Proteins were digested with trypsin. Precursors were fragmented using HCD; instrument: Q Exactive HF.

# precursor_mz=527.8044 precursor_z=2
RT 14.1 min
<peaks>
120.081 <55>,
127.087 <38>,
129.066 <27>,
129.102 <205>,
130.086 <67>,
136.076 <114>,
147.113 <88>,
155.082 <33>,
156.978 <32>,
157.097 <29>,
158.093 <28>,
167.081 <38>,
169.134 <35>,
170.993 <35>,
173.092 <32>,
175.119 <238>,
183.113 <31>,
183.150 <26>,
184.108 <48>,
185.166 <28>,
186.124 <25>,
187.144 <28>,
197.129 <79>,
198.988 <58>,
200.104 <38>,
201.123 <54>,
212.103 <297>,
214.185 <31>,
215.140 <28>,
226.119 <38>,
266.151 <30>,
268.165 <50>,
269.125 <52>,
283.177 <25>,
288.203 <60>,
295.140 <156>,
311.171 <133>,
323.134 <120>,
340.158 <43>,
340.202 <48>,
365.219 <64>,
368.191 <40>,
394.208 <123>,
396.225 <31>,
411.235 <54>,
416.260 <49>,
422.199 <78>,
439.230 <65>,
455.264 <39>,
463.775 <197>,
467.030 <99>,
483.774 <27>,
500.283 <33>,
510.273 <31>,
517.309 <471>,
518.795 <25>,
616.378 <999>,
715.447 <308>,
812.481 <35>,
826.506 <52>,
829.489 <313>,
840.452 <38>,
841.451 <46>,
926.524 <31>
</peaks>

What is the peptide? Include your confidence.
AGPNVVTQIR
Confidence: 99%
Other possibilities: n/a

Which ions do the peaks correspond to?
127.087 int. GP-CO, 129.066 b2, 155.082 int. GP, 158.093 y1-NH3, 175.119 y1, 183.113 int. VT-H2O, 184.108 int. PN-CO, 201.123 int. VT, 212.103 int. PN, 226.119 b3, 269.125 int. GPN, 288.203 y2, 311.171 int. PNV, 323.134 b4-NH3, 340.158 b4, 368.191 int. GPNV, 411.235 a5, 416.260 y3, 422.199 b5-NH3, 439.230 b5, 455.264 y8-NH3²⁺, 463.775 y8²⁺, 483.774 y9-NH3²⁺, 500.283 y4-NH3, 517.309 y4, 518.795 prec-H2O²⁺, 616.378 y5, 715.447 y6, 829.489 y7

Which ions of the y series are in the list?
y1, y2, y3, y4, y5, y6, y7 and y8.